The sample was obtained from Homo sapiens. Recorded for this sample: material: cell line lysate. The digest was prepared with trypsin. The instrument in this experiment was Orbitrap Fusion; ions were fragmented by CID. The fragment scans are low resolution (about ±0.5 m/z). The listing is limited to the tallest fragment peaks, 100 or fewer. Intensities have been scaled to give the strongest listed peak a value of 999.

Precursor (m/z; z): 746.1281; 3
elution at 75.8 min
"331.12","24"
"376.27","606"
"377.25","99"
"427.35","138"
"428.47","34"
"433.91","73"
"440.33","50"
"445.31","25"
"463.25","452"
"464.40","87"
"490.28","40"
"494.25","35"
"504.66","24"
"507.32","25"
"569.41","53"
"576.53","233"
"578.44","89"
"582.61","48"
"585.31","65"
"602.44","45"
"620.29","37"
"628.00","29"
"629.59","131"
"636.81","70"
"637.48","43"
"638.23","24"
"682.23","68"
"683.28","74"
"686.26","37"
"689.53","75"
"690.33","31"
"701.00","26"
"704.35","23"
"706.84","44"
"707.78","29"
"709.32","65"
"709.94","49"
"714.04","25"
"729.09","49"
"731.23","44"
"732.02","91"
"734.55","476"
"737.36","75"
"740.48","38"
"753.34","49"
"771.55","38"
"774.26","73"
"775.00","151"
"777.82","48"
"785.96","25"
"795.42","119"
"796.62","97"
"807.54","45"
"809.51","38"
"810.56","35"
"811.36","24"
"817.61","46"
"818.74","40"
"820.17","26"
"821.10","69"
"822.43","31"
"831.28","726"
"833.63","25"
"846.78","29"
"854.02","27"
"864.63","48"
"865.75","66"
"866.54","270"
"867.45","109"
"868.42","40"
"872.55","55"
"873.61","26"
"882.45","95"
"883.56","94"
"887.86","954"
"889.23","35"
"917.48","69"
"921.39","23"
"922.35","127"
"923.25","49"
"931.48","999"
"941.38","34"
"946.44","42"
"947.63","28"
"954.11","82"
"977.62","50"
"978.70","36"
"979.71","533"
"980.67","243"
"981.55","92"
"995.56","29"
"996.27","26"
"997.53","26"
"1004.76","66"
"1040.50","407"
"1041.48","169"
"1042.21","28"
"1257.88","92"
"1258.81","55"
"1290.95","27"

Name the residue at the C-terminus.
Residue: lysine (K).

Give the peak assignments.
[(376.27, "y1"), (377.25, "y1 M+1"), (463.25, "y2"), (464.40, "y2 M+1"), (576.53, "y3"), (585.31, "b3"), (629.59, "y9^2+"), (689.53, "y4"), (690.33, "y4 M+1"), (831.28, "b13^2+"), (866.54, "b6"), (867.45, "b6 M+1"), (887.86, "b14^2+"), (922.35, "b15-H2O^2+"), (931.48, "b15^2+"), (979.71, "b7"), (980.67, "b7 M+1"), (1257.88, "y9"), (1258.81, "y9 M+1"), (1290.95, "b10")]

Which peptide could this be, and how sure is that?
(+229.16)-QLNPALIPTLQELLSK(+229.16)
Match probability: 0.99

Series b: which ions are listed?
b3, b6, b7, b10, b13, b14 and b15.

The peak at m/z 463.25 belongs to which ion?
What appears at m/z 463.25 is y2, namely the last 2 residues (SK), charge 1+.

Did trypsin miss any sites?
None were missed.

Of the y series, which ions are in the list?
y1, y2, y3, y4 and y9.